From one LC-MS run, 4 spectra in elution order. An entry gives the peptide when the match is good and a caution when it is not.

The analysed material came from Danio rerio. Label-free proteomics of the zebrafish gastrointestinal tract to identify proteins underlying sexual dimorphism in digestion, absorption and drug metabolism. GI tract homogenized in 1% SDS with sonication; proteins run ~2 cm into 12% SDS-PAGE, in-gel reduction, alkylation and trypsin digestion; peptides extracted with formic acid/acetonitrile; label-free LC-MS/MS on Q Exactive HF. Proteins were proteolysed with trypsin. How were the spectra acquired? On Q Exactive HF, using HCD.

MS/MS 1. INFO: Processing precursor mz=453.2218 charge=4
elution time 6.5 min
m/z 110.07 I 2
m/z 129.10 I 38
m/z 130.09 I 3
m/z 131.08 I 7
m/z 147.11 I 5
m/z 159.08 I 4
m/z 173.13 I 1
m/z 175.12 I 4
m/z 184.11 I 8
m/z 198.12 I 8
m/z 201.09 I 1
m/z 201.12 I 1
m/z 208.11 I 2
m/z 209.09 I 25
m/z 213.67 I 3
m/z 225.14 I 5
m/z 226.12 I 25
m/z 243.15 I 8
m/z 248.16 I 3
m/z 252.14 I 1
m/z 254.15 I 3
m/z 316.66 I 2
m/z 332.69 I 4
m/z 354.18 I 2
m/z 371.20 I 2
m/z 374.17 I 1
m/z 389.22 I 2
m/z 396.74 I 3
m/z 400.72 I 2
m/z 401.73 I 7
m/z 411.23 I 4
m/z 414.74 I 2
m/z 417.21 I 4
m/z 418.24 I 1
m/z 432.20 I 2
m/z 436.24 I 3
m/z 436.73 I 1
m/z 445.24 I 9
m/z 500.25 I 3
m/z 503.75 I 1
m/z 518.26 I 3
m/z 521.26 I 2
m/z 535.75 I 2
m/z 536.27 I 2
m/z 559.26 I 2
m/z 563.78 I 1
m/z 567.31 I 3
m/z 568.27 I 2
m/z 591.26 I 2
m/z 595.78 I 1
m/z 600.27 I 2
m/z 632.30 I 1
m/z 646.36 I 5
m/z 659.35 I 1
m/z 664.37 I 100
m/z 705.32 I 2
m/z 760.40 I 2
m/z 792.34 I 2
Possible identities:
1. RAM(ox)GVAQHHDAVSGTEK: 65%
Annotation: 129.10 y(1)-H2O, 147.11 y(1), 130.09 y(1)-NH3, 521.26 y(5), 110.07 imm H, 432.20 b(4), 595.78 b(11)^2

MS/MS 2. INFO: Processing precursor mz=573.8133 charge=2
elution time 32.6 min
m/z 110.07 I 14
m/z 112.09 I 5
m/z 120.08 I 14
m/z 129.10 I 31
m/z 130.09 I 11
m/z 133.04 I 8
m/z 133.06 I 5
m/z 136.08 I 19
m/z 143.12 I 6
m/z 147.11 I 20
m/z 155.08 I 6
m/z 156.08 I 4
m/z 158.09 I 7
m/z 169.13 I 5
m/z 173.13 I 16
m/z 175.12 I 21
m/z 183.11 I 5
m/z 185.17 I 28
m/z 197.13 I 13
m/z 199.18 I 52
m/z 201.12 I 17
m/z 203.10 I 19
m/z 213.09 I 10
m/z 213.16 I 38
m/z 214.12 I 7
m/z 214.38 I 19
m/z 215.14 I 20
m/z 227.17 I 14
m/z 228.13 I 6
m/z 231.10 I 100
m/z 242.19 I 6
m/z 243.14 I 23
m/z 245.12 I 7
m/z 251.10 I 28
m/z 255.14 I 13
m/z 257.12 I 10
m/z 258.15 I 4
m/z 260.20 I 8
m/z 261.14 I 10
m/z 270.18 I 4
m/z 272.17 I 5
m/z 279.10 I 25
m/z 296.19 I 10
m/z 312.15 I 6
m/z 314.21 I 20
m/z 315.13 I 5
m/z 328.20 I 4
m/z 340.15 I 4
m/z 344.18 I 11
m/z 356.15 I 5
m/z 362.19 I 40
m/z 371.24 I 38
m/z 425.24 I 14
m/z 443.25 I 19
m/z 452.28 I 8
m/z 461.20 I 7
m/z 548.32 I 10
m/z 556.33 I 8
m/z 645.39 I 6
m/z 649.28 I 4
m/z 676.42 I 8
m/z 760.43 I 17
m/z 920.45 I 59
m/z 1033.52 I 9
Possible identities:
1. IIC(cam)DNTGILK: 95%
Modifications: carbamidomethylation on C3; Theoretical neutral mass: 1145.6114 Da; Source protein: Eosinophil peroxidase isoform 1 precursor (mpx, A0A8M1P4H4); Location: 687-696
Annotation: 920.45 y(8), 199.18 a(2), 129.10 y(1)-H2O, 147.11 y(1), 760.43 y(7), 227.17 b(2), 130.09 y(1)-NH3, 1033.52 y(9), 260.20 y(2), 133.04 imm C(cam), 645.39 y(6), 242.19 y(2)-H2O

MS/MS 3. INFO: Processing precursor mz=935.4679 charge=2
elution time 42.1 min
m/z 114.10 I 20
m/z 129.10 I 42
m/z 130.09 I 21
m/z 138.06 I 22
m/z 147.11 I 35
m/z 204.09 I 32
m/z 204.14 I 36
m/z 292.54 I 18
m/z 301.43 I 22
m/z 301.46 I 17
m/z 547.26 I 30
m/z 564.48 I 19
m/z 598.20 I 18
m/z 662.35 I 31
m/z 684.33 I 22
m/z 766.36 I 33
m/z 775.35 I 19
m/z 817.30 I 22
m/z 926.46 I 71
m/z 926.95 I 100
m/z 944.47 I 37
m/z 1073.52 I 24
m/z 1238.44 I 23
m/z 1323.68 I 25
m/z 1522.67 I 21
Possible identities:
1. QRFDHIFYTGNSTVGK: 90%
Modifications: none; Theoretical neutral mass: 1868.9169 Da; Source protein: Aldehyde dehydrogenase family 3 member A2a isoform X1 (aldh3a2a, A0A8M3ASN0); Location: 179-194
Annotation: 926.95 p-NH3^2, 926.46 y(9), 129.10 y(1)-H2O, 944.47 b(7), 204.14 y(2), 147.11 y(1), 662.35 y(7), 547.26 b(4), 1323.68 y(12), 1073.52 y(10), 684.33 b(5), 130.09 y(1)-NH3, 775.35 b(13)-H2O^2

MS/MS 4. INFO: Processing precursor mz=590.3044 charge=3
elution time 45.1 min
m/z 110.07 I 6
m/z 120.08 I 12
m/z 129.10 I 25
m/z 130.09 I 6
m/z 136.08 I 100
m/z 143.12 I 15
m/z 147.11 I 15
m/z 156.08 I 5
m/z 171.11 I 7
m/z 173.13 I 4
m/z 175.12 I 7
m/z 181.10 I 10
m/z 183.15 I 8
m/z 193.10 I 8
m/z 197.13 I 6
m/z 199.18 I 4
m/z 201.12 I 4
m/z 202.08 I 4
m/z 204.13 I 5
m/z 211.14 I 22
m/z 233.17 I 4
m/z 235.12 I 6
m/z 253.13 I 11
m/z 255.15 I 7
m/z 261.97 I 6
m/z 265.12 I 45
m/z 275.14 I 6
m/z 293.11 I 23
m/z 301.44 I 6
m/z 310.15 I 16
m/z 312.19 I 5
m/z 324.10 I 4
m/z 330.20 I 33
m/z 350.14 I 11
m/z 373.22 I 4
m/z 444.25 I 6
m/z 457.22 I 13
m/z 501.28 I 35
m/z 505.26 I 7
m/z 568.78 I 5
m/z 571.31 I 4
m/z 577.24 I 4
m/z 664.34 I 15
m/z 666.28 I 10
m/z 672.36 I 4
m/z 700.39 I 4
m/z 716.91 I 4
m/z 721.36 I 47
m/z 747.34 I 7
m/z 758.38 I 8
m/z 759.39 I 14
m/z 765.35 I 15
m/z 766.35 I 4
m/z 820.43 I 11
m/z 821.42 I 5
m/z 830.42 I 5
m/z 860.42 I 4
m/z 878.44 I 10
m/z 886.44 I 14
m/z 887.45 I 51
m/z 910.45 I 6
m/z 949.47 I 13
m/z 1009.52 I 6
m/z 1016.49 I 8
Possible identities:
1. EDVNHAVLAVGYGATPR: 99%
Modifications: none; Theoretical neutral mass: 1767.8904 Da; Source protein: Cathepsin K (ctsk, Q568D6); Location: 275-291
Annotation: 136.08 imm Y, 721.36 y(7), 501.28 y(5), 765.35 b(7), 664.34 y(6), 949.47 b(9), 820.43 y(8), 666.28 b(6), 878.44 b(8), 175.12 y(1), 747.34 b(7)-H2O, 255.15 y(2)-NH3, 110.07 imm H, 444.25 y(4), 577.24 b(5)-H2O, 373.22 y(3), 860.42 b(8)-H2O